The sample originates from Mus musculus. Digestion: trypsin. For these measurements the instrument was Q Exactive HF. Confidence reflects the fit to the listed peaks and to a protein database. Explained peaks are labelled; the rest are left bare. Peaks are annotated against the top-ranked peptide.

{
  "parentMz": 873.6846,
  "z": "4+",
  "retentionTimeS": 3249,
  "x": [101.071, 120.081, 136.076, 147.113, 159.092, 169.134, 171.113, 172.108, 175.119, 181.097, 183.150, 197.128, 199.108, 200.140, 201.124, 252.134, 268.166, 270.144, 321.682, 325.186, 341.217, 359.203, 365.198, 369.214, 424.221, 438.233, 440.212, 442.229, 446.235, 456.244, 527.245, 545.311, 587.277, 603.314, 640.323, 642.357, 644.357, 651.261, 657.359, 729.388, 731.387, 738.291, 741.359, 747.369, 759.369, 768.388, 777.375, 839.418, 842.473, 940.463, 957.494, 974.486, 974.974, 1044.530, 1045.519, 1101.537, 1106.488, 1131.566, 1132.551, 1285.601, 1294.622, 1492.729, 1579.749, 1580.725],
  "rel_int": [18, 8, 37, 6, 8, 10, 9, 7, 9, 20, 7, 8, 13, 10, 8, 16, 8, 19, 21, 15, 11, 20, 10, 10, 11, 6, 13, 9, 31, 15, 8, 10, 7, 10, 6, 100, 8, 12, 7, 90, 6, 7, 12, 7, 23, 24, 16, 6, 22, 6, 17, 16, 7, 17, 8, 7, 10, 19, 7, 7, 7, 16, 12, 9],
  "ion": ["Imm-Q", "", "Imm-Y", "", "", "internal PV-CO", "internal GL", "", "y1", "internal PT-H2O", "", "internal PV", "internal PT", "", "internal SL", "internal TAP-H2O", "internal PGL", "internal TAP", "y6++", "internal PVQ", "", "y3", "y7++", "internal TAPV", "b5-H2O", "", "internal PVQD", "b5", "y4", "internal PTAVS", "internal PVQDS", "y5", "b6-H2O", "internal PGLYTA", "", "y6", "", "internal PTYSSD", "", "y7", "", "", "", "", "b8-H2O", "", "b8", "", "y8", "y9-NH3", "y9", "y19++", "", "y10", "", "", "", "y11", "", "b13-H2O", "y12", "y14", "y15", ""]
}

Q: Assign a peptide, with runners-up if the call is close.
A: SSPGLYTAPVQDSLQPTAVSPTYSSDISPVSPSR
Confidence: 99%

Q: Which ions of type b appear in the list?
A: b5 and b8.

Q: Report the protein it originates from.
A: Synaptopodin (Synpo, Q8CC35), residues 863 to 896.

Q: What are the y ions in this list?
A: y1, y3, y4, y5, y6, y7, y8, y9, y10, y11, y12, y14, y15 and y19.